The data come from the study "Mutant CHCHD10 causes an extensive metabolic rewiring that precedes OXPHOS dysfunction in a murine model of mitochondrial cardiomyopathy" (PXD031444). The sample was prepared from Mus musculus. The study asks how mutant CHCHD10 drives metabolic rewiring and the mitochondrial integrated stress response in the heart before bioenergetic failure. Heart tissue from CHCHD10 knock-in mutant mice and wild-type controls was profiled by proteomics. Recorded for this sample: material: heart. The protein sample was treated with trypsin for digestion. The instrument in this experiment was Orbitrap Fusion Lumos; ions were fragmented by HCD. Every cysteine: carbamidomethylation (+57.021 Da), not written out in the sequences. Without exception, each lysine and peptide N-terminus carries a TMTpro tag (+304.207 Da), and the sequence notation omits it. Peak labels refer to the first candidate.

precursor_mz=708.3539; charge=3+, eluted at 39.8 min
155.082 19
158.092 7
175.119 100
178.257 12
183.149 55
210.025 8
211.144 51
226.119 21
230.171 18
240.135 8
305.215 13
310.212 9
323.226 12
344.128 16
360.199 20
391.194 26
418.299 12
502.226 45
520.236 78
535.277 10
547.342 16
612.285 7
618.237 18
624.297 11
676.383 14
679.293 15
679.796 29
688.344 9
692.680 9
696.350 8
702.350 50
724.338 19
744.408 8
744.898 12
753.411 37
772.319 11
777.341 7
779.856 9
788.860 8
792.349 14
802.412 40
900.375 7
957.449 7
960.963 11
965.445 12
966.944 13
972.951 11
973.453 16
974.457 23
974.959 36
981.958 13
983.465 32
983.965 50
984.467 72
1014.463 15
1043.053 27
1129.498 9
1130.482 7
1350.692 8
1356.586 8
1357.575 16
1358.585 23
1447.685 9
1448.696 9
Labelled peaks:
- y1, 175.119
- y3, 391.194
- y4, 520.236
- y7, 777.341
- y10²⁺, 724.338
- y11²⁺, 788.860
- b1, 418.299
- b2, 547.342
- b3, 676.383
- b8²⁺, 744.898
- b9²⁺, 802.412
- y1-NH3, 158.092
- y4-H2O, 502.226
- y5-NH3, 618.237
- y11-H2O²⁺, 779.856
- precursor-H2O³⁺, 702.350
- whole tag, 305.215
Candidates, best first:
  LEEAEKAADESER with a calcium ion in place of two protons (+37.947 Da); the site is not settled, probability 90%